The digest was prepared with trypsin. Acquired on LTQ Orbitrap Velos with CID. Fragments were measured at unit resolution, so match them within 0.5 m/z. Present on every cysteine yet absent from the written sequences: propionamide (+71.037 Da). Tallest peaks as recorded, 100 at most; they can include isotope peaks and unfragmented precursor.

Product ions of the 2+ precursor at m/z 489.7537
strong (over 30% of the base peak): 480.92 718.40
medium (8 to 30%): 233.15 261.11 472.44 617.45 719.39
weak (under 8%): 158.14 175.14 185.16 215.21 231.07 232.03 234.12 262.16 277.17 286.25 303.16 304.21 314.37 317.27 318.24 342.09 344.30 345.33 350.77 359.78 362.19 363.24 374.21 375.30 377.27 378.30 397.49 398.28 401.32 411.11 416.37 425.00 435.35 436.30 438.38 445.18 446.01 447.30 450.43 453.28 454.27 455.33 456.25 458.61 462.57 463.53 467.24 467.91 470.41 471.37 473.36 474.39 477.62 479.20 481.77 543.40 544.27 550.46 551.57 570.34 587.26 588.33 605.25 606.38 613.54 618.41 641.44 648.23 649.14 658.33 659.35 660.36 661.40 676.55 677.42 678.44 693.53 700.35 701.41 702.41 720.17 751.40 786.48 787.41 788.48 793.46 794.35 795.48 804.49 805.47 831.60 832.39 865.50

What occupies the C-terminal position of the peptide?
Arginine (R)

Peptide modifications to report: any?
The answer is no.

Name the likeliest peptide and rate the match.
FITENAQR
Conf.: 0.99
Other possibilities: none close

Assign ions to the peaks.
175.14 [y1], 233.15 [a2], 261.11 [b2], 303.16 [y2], 359.78 [y6^2+], 362.19 [b3], 363.24 [b3 isotope], 374.21 [y3], 375.30 [y3 isotope], 471.37 [y4-17], 480.92 [parent-18^2+], 617.45 [y5], 618.41 [y5 isotope], 701.41 [y6-17], 702.41 [y6-17 isotope], 718.40 [y6], 719.39 [y6 isotope], 804.49 [b7], 805.47 [b7 isotope]